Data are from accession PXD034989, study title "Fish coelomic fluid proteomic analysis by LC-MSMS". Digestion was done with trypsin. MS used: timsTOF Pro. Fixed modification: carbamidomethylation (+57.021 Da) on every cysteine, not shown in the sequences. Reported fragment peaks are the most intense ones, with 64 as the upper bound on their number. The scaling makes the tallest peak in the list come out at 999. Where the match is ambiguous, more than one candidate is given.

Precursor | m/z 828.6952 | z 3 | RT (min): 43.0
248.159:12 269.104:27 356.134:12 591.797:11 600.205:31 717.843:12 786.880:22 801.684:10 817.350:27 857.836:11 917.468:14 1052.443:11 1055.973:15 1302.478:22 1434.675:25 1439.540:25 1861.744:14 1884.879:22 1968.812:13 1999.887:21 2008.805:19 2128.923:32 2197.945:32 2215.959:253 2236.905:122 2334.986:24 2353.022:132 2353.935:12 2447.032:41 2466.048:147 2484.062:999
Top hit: MHSEDSPEHHDHQFFFLDTK
Confidence in the match: 99%
Could also be: none found
Mods: none | Calculated mass: 2483.0601 Da | Error: +1.5 ppm | Matched intensity: 87% | Cleavages seen: 13 of 19 | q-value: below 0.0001 | Observed mass: 2483.064 Da
Peak identities: 2484.062 (p) | 2215.959 (y18) | 2353.022 (y19) | 2236.905 (b18) | 2128.923 (y17) | 2197.945 (y18-H2O) | 600.205 (b5) | 269.104 (b2) | 1439.540 (b12) | 1434.675 (y11) | 2334.986 (y19-H2O) | 1302.478 (b11) | 1884.879 (y15) | 1999.887 (y16) | 2008.805 (b16) | 1055.973 (y17-H2O 2+) | 917.468 (y7) | 1861.744 (b15) | 248.159 (y2) | 356.134 (b3) | 717.843 (y11 2+) | 591.797 (y9 2+) | 857.836 (b14 2+) | 1052.443 (b17-H2O 2+)